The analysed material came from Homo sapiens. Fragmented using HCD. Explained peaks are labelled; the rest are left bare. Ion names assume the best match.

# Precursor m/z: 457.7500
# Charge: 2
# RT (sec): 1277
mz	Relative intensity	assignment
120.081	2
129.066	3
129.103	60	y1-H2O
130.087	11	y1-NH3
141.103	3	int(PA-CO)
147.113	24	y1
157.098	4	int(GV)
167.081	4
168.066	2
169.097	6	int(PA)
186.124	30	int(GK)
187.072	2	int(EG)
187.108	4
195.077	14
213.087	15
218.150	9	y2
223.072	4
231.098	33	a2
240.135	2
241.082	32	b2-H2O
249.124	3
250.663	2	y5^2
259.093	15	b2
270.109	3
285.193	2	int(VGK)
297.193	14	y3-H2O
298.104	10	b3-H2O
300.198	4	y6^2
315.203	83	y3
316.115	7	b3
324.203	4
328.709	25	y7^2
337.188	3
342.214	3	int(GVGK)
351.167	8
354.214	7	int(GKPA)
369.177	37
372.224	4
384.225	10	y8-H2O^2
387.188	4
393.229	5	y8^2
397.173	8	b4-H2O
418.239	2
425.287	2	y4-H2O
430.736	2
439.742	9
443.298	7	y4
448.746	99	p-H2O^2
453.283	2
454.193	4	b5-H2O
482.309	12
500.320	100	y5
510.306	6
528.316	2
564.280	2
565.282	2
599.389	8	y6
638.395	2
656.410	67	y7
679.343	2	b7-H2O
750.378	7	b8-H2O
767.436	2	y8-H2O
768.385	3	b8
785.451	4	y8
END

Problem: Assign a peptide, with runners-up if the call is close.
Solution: EEGVGKPAK (confidence 0.90)

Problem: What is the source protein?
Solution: Exocyst complex component 8 (EXOC8, Q8IYI6), residues 694 to 702.